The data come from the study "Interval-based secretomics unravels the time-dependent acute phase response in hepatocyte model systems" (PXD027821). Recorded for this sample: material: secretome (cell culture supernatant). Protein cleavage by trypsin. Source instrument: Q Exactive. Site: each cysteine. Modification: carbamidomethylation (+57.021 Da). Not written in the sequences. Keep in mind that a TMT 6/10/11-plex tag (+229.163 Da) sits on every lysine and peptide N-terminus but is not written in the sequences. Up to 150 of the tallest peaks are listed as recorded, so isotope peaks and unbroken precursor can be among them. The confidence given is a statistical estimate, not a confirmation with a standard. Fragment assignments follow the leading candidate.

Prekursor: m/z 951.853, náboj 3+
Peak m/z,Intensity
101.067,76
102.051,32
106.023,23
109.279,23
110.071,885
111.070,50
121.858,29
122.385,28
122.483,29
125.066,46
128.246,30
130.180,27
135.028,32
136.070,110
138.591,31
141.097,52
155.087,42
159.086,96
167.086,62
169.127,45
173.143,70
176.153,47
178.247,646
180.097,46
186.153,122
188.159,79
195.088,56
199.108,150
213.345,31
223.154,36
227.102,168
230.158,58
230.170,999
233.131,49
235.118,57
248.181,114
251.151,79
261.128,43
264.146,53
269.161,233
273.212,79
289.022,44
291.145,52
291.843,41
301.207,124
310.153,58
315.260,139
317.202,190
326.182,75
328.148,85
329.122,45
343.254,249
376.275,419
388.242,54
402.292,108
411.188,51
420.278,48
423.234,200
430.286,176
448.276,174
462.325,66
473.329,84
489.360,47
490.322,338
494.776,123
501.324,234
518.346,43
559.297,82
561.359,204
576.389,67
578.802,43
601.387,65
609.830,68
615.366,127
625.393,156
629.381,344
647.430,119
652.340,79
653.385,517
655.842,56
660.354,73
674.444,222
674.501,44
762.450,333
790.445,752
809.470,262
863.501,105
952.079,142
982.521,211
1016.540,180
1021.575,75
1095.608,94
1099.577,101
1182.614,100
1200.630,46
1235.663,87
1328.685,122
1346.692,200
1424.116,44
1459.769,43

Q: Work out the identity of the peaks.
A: 230.170: tag ion, 110.071: immonium H, 790.445: b_4, 653.385: b_3, 376.275: y_1, 490.322: b_2, 762.450: a_4, 343.254: b_1, 1346.692: b_9, 1016.540: b_6, 625.393: a_3, 315.260: a_1, 615.366: y_10-H2O^2+, 1328.685: b_9-H2O, 647.430: y_4, 863.501: y_6, 1099.577: b_7-H2O, 1182.614: y_19^2+, 328.148: PET internal, 559.297: b_7^2+, 1021.575: y_8, 576.389: y_3, 462.325: a_2, 1200.630: b_8-H2O, 1459.769: b_10

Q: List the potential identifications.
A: IFYHPETTQLM[+15.9949]ILSASEATVK 0.99

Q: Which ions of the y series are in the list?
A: y1, y3, y4, y6, y8 and y19.